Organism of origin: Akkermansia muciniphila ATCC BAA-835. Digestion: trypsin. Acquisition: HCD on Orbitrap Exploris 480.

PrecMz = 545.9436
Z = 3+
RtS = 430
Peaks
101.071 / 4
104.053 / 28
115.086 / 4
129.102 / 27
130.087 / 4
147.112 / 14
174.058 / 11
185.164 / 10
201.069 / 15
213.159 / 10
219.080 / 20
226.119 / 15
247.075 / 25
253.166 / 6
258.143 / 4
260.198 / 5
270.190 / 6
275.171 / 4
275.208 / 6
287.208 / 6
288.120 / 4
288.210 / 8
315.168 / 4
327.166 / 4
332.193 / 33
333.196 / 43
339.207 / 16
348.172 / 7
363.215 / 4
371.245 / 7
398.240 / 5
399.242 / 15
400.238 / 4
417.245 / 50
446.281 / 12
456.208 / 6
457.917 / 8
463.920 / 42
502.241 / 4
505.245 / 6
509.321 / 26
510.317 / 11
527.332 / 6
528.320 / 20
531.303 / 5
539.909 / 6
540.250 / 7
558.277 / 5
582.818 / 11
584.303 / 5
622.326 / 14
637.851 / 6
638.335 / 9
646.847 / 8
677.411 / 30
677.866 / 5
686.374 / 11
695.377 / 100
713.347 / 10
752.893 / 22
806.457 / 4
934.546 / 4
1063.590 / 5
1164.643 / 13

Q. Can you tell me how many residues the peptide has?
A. Length: 14 residues.

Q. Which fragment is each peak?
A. y1 +K at 147.11; y2 +K at 275.21; y4 +PH at 509.32; y6 +PA at 677.41; y6^2+ at 339.21; y7 +E at 806.46; y8 +K at 934.55; y9 +E at 1063.59; y10 +T at 1164.64; y10^2+ at 582.82; y11^2+ +Q at 646.85; y12^2+ +P at 695.38; y12^3+ at 463.92; y13^2+ +D at 752.89; b2 +MD at 247.08; y1-H2O at 129.10; y1-NH3 at 130.09; y11-H2O^2+ at 637.85; y11-NH3^2+ at 638.34; y12-H2O^2+ at 686.37; a2 at 219.08; PQ internal at 226.12; EK internal at 258.14; PQT internal at 327.17; PHK internal at 363.22; PQTE internal at 456.21; PAPHK internal at 531.30; PQTEK internal at 584.30; PQTEKE internal at 713.35; Q immonium at 101.07; M immonium at 104.05

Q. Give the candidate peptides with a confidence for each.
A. {"MDPQTEKEPAPHKK": "near certain, 99%"}